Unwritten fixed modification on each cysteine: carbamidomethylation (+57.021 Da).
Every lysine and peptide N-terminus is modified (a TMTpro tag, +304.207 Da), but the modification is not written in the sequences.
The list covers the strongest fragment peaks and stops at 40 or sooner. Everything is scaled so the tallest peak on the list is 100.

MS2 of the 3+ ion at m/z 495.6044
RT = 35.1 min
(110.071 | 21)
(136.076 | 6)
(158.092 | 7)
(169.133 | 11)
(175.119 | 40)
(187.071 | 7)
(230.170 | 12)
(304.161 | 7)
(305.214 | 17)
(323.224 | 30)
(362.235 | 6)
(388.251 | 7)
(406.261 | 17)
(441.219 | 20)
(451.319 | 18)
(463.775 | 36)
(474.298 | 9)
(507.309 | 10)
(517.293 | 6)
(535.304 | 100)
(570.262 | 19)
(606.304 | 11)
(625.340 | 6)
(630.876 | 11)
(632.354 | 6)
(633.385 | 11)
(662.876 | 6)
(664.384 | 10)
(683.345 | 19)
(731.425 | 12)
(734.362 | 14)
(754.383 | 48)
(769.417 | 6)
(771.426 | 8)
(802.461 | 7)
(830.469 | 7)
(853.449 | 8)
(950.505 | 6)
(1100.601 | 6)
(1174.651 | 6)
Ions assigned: 175.119 y1 +R, 304.161 y2 +E, 441.219 y3 +H, 570.262 y4 +E, 683.345 y5 +L, 754.383 y6 +A, 853.449 y7 +V, 950.505 y8 +P, 406.261 b1 +T, 535.304 b2 +E, 632.354 b3 +P, 731.425 b4 +V, 802.461 b5 +A, 158.092 y1-NH3, 517.293 b2-H2O, 507.309 a2, 110.071 imm. H, 305.214 cleaved tag
Match: TEPVALEHER - confident
Mods: only the fixed ones
Elemental formula: C58[13C]7H106N16[15N]2O21
Precursor mass error: -2.8 ppm
Share of listed intensity explained: 60%
Cleavages seen: 9 of 9
Protein's organism: Homo sapiens
Precursor neutral mass: 1483.791 Da

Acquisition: The sample material stems from Homo sapiens. Proteins were cut into peptides with trypsin. Fragmentation was carried out by HCD, with Orbitrap Exploris 480 as the instrument.